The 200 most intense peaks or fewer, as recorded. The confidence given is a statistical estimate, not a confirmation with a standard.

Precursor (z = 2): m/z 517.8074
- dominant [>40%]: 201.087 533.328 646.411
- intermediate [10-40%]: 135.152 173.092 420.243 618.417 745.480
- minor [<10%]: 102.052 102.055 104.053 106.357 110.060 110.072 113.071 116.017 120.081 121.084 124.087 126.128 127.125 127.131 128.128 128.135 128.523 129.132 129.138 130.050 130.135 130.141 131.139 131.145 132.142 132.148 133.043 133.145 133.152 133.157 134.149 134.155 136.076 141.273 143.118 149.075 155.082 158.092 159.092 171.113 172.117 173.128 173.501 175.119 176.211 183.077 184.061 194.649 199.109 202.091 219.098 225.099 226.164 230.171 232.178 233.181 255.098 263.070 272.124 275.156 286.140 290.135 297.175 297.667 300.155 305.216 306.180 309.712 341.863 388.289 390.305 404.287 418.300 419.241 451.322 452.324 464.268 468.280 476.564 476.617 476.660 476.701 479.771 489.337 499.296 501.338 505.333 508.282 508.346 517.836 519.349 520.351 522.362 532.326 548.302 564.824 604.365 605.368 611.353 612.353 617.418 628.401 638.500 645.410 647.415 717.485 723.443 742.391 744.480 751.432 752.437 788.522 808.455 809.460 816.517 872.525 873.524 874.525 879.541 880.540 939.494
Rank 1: [TMTpro]-DLIVAEA, probable, 95%
Modifications: a TMTpro tag on the N-terminus; Error: +2.2 ppm; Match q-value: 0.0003; Protein: Replication factor C subunit 5 (Rfc5, Q9D0F6); Position in protein: 333-339; Taxon: Mus musculus; Neutral mass: 1033.600 Da
Fragment ions:
102.055  imm(E)
126.128  tag reporter
127.125  tag reporter
127.131  tag reporter
128.128  tag reporter
128.135  tag reporter
129.132  tag reporter
129.138  tag reporter
130.135  tag reporter
130.141  tag reporter
131.139  tag reporter
131.145  tag reporter
132.142  tag reporter
132.148  tag reporter
133.145  tag reporter
133.152  tag reporter
133.157  tag reporter
134.149  tag reporter
134.155  tag reporter
135.152  tag reporter
143.118  internal VA-CO
171.113  internal VA
172.117  internal VA isotope
201.087  y2-H2O
202.091  y2-H2O isotope
219.098  y2
272.124  y3-H2O
290.135  y3
300.155  internal VAE
305.216  intact tag
420.243  b1
505.333  a2
533.328  b2
618.417  a3
628.401  b3-H2O
646.411  b3
647.415  b3 isotope
717.485  a4
745.480  b4
788.522  a5
816.517  b5

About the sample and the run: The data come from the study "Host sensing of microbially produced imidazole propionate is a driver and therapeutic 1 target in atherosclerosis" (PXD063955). Sample from Mus musculus. Proteins were digested with trypsin. MS/MS on Orbitrap Fusion, fragmentation by HCD.